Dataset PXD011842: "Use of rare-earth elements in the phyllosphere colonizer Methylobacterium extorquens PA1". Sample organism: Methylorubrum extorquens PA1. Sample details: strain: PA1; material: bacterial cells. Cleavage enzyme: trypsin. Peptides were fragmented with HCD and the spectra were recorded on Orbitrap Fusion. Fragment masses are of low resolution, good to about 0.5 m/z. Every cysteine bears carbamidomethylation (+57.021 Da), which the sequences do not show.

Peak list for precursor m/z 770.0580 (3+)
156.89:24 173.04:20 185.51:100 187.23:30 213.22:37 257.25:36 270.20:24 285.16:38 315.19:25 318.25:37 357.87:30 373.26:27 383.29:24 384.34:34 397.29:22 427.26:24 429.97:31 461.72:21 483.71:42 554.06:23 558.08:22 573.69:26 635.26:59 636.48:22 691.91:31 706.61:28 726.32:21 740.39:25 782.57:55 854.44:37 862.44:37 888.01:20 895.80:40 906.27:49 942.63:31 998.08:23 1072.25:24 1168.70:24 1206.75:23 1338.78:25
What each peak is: 635.26 = y5; 318.25 = y5 2+; 782.57 = y6 +F; 895.80 = y7 +L; 1206.75 = y10 +TPL; 285.16 = b4; 384.34 = b5 +V; 726.32 = b8-H2O or y19-H2O 3+
Match: GGAVVMDNTWATPLLFPPHER
Chance of being right: 90%
Also possible: none
PTMs: none; Molecular formula: C105H158N28O29S; Share of listed intensity explained: 24%; Bonds covered: 6 of 20; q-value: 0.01